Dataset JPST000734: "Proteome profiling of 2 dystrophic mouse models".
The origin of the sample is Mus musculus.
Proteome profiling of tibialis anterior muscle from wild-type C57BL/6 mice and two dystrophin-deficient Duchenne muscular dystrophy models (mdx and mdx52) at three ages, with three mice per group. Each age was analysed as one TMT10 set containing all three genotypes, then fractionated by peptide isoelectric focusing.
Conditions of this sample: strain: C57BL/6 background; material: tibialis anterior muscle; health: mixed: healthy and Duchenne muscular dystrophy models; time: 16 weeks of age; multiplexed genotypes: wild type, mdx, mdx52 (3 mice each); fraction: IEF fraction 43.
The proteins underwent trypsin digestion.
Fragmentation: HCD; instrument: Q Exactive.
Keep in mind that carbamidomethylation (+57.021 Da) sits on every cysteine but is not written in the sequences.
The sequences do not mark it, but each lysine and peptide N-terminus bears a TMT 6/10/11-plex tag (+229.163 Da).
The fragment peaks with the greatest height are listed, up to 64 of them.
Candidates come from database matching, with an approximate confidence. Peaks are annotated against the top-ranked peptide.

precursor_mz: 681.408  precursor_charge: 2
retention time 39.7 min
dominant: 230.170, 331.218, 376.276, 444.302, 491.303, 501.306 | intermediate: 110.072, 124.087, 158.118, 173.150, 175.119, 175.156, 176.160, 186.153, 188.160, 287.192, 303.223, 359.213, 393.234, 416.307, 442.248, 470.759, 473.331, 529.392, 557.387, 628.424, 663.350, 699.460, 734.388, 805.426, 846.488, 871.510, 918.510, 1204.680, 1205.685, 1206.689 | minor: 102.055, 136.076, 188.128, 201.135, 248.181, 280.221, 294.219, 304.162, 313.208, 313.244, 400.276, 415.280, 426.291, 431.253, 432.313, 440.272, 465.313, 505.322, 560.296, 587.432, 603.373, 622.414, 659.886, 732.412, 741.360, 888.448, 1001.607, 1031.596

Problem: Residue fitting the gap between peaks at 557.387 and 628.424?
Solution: Here the gap is 71.037, a match for alanine (A) with its residue mass of 71.037.

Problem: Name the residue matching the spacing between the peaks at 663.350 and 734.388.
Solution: The separation is 71.038, consistent with alanine (A) at residue mass 71.037.

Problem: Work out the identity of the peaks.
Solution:
230.170 whole tag
303.223 a1
331.218 b1
416.307 a2
426.291 b2-H2O
444.302 b2
491.303 y2
529.392 a3
557.387 b3
628.424 b4
663.350 y4
699.460 b5
734.388 y5
805.426 y6
871.510 b7
918.510 y7
1031.596 y8

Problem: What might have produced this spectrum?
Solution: TLLAAGDKD - 99%

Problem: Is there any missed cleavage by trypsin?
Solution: 1: after K8.